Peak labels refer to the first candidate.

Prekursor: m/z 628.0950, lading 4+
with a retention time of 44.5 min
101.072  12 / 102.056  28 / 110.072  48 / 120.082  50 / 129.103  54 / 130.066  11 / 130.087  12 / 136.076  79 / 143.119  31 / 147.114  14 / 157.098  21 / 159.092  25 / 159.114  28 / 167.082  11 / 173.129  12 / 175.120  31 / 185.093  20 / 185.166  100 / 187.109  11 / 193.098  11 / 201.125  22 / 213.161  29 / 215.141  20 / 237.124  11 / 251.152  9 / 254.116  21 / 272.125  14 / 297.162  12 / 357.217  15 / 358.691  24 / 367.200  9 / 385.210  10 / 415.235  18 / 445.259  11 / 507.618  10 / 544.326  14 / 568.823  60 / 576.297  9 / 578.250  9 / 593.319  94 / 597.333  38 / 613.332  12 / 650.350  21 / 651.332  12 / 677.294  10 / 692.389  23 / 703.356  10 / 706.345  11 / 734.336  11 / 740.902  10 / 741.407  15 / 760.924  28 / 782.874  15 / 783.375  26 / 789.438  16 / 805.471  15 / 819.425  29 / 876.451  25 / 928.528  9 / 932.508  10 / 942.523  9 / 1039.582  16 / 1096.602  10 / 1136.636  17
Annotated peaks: -
Top candidate: no peptide assigned
Precursor neutral mass: 2508.351 Da

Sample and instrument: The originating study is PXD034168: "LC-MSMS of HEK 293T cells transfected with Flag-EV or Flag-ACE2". Sample origin: Homo sapiens. Conditions of this sample: strain: HEK293T; material: cell lysate; genotype: Flag empty vector; treatment: bait: none (Flag empty vector control); extract: anti-FLAG M2 immunoprecipitation, whole gel lane. The proteins underwent trypsin digestion. MS2 spectra: HCD, acquired on Q Exactive HF.